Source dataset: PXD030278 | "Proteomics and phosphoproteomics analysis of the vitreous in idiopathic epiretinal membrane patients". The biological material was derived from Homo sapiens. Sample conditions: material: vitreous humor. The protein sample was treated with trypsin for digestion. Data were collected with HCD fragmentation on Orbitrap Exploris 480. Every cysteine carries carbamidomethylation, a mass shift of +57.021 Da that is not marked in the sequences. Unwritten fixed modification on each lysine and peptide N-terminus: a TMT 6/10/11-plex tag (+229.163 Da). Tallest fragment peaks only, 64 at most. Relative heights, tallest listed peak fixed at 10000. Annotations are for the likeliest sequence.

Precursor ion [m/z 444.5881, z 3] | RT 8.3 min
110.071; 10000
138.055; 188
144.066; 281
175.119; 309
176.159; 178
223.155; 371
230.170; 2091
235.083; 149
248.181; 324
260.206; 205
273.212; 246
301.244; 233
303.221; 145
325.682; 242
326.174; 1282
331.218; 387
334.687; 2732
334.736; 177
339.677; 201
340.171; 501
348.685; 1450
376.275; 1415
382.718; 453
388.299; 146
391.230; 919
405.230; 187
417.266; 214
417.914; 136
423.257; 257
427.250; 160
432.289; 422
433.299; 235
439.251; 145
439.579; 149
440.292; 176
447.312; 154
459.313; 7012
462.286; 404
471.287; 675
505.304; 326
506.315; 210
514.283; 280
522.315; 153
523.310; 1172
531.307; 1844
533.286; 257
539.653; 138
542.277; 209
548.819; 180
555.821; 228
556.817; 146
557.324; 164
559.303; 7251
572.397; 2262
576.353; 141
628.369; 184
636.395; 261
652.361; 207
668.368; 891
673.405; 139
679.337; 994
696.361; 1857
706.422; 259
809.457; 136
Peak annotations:
110.071  Imm-H
230.170  intact tag
303.221  a1
331.218  b1
339.677  b4-H2O²⁺
340.171  b4-NH3²⁺
348.685  b4²⁺
376.275  y1
405.230  b5²⁺
417.266  a2
423.257  p-CH4SO³⁺
427.250  b2-H2O
459.313  y2-CH4SO
505.304  y2-H2O
523.310  y2
531.307  a3
542.277  b3-NH3
559.303  b3
572.397  y3-CH4SO
636.395  y3
668.368  a4
679.337  b4-NH3
696.361  b4
Candidate: TNNHIM[+15.9949]K (secure)
Modifications: oxidation on M6; Chemical formula: C51[13C]8H100N14[15N]2O16S; Monoisotopic mass: 1330.7433 Da; Error: -0.6 ppm; Bond coverage: 5 of 6; From protein: Heparin cofactor 2 (SERPIND1, P05546); Location: 262-268; Measured neutral mass: 1330.742 Da